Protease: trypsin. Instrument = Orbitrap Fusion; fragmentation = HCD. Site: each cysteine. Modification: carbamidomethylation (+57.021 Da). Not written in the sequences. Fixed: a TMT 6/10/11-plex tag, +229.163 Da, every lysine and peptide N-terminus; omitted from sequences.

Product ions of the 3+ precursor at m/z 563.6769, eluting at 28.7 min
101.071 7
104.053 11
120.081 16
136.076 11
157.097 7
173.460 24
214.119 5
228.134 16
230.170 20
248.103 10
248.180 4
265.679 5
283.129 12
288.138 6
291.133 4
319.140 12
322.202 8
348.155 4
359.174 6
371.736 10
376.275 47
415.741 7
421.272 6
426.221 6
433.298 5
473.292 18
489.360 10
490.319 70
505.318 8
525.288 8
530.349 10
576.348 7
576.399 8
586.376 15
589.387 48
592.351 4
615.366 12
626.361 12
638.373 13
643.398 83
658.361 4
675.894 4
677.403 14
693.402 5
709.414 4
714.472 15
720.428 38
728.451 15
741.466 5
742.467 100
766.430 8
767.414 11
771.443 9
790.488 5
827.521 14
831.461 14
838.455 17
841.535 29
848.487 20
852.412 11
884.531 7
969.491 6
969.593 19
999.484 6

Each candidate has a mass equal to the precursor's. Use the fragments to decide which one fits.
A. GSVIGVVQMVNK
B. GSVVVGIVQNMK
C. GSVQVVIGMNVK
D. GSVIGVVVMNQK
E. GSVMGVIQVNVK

Candidate A, GSVIGVVQMVNK.

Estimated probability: 99%
Explained peaks: y1 (376.275), y2 (490.319), y3 (589.387), y4 (720.428), y5 (848.487), b3 (473.292), b4 (586.376), b5 (643.398), b6 (742.467), b7 (841.535), b8 (969.593), y5-NH3 (831.461), y11-NH3++ (693.402), a6 (714.472), GV internal (157.097), VN internal (214.119), VQ internal (228.134), VQM internal (359.174), Imm-Q (101.071), Imm-M (104.053), cleaved tag (230.170)